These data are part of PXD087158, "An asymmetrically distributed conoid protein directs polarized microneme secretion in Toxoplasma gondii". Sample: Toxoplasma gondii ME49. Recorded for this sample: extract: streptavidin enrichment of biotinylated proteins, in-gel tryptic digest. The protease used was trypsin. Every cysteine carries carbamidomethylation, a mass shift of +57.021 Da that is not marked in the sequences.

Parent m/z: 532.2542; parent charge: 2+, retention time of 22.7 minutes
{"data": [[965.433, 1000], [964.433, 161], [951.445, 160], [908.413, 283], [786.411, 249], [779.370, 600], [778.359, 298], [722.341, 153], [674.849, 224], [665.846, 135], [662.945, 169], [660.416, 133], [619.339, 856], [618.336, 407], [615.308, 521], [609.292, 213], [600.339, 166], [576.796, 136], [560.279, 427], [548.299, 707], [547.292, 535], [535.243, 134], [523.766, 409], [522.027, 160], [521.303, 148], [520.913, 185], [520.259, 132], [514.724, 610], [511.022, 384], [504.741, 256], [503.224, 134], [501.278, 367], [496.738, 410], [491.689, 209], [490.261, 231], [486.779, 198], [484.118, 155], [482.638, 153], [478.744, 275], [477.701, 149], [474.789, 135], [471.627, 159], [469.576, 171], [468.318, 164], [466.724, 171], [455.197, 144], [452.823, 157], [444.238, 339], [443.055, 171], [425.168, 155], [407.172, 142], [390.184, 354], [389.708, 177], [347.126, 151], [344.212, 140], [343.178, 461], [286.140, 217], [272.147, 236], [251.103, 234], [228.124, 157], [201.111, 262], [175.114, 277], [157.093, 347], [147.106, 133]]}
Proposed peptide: VGECAGFAPR (strong)
Precursor error: +2.1 ppm
Matched intensity: 9%
Bond coverage: 4 of 9
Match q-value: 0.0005
Protein: Peptidase family T4 protein (TGME49_232060, A0A125YFN2)
Position in protein: 283-292
Organism: Toxoplasma gondii
Measured neutral mass: 1062.494 Da
Order not shown by the fragments: G2-E3, G6-R10
Annotated peaks: y_5 547.292, y_6 618.336, y_7 778.359, b_3 286.140, y_9 964.433